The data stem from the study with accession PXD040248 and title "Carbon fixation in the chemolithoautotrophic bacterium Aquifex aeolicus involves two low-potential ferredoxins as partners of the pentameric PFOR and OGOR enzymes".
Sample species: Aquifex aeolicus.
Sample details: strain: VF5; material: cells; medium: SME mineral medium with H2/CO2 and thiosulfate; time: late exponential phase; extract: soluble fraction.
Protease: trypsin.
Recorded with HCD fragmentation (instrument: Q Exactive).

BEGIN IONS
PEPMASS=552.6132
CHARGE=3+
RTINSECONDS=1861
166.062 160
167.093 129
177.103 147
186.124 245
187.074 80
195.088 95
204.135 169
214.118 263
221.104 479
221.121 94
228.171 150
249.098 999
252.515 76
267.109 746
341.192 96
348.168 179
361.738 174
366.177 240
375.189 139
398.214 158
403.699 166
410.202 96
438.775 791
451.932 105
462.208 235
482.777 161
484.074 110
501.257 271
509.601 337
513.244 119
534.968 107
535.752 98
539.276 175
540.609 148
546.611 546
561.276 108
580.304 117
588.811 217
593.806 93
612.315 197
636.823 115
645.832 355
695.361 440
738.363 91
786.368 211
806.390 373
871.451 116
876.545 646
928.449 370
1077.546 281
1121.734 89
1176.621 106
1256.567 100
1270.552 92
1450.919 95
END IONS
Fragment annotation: 204.14: y2 +GK, 398.21: y3 +H[Carbamidomethyl], 513.24: y4 +D, 612.32: y5 +V, 375.19: y6++ +H, 806.39: y7 +G, 403.70: y7++, 1077.55: y10 +GTI, 539.28: y10++, 1176.62: y11 +V, 588.81: y11++, 645.83: y12++ +N, 695.36: y13++ +V, 509.60: y14+++ +H, 267.11: b2 +EH, 366.18: b3 +V, 186.12: y2-H2O, 636.82: y12-H2O++, 249.10: b2-H2O, 348.17: b3-H2O, 462.21: b4-H2O, 561.28: b5-H2O, 546.61: prec-H2O+++, 167.09: internal GH-CO, 195.09: internal GH, 214.12: internal VN
Assignment: EHVNVGTIGHVDH[Carbamidomethyl]GK - 55% / EHVNVGTIGHVD[Carbamidomethyl]HGK - 15% / anything else - 30%